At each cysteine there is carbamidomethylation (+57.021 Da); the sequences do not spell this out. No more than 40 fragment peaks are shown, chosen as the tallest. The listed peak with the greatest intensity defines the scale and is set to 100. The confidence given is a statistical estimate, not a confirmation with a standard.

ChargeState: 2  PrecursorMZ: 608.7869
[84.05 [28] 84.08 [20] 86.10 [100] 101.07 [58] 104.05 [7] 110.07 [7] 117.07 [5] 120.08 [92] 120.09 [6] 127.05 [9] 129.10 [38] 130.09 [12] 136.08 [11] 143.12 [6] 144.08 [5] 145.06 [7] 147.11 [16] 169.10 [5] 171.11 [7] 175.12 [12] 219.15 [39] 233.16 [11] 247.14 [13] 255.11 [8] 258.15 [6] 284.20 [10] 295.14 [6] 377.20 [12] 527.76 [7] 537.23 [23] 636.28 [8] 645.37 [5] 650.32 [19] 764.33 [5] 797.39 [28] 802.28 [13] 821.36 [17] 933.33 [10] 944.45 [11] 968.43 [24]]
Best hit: GSQFFICTEK 0.99
Molecular formula: C54H81N13O17S
Calculated mass: 1215.5594 Da
Precursor error: -0.1 ppm
Explained intensity: 70%
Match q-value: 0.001
Protein match: Peptidyl-prolyl cis-trans isomerase (ppiaa, A0A8P4GLS2)
Location: 109-118
Peptide ends: one end was not made by the enzyme
Peak labels: 86.10 -> imm. L/I | 120.08 -> imm. F | 101.07 -> imm. Q | 129.10 -> y1-H2O | 84.05 -> imm. E-H2O | 797.39 -> y6 | 537.23 -> y4 | 84.08 -> imm. K-NH3 | 650.32 -> y5 | 147.11 -> y1 | 377.20 -> y3 | 130.09 -> y1-NH3 | 944.45 -> y7 | 127.05 -> b2-H2O | 255.11 -> b3-H2O | 145.06 -> b2 | 527.76 -> y8-H2O^2 | 295.14 -> FF internal | 258.15 -> y2-H2O | 117.07 -> a2

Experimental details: This sample is of Dicentrarchus labrax origin. Sample conditions: material: liver; time: 85 days of feeding. Protein digestion was performed with trypsin. Instrument for these spectra: Q Exactive.